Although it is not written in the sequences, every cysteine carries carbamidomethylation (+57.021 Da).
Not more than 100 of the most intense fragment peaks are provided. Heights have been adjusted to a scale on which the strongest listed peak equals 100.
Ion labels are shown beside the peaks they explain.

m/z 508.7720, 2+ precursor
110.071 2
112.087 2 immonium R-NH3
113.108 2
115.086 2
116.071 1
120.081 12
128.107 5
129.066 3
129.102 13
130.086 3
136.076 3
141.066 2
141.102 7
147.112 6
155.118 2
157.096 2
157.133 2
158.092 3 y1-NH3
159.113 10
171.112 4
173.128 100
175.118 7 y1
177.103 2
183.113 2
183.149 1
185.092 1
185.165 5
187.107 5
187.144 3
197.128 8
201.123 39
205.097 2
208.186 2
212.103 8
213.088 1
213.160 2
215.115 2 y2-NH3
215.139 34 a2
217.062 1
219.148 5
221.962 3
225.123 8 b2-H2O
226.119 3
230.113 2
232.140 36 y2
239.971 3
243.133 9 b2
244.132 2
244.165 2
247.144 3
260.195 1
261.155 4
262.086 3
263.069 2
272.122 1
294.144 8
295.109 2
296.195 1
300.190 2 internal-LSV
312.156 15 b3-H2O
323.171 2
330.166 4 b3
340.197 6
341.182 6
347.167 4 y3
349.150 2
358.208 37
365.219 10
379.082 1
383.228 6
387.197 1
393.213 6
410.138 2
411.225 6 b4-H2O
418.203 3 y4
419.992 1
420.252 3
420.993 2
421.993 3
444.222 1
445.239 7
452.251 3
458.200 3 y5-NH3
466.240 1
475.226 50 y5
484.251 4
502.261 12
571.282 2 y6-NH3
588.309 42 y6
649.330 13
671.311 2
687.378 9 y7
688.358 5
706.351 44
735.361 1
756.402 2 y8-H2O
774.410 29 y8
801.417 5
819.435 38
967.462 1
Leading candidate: ELSVIGADGR [0.99]
Modified residues: none
Precursor error: -0.4 ppm
Backbone bonds with an ion: 8 of 9
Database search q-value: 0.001
Measured neutral mass: 1015.529 Da
Residues the ladder does not order: E1-L2

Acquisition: Enzymatic digestion was performed using trypsin. The fragmentation method was HCD, and the measurements were made on Q Exactive.